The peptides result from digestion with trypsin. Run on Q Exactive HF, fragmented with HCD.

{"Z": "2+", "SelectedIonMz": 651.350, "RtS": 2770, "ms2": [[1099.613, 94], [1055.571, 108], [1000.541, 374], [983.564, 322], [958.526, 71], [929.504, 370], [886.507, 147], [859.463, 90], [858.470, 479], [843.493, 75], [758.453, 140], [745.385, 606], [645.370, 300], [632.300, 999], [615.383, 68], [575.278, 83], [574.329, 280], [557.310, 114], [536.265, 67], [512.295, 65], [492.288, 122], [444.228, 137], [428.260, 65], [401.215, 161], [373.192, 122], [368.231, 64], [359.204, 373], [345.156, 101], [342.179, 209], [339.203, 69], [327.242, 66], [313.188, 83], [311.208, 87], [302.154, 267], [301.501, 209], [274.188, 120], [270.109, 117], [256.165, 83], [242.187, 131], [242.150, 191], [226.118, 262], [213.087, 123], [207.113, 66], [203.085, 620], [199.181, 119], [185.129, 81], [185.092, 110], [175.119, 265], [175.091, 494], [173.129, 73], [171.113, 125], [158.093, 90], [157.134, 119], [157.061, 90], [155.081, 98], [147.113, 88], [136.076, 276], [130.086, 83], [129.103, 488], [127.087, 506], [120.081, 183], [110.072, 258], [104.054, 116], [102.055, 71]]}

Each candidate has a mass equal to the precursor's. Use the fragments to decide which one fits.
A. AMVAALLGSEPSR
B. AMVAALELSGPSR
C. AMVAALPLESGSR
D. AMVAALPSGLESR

The answer is AMVAALLGSEPSR, option A. b and y ions matched in the spectrum: 14 for A, 12 for B, 11 for C and 11 for D.

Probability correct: 0.99
Peak identities:
175.119 → y1 +R
359.204 → y3 +PS
575.278 → y5 +SE
632.300 → y6 +G
745.385 → y7 +L
858.470 → y8 +L
929.504 → y9 +A
1000.541 → y10 +A
1099.613 → y11 +V
203.085 → b2 +AM
302.154 → b3 +V
373.192 → b4 +A
444.228 → b5 +A
557.310 → b6 +L
158.093 → y1-NH3
342.179 → y3-NH3
175.091 → a2
157.134 → AL-CO internal
171.113 → VA internal
185.092 → PS internal
185.129 → AL internal
242.150 → VAA internal
256.165 → AAL internal
102.055 → imm(E)
104.054 → imm(M)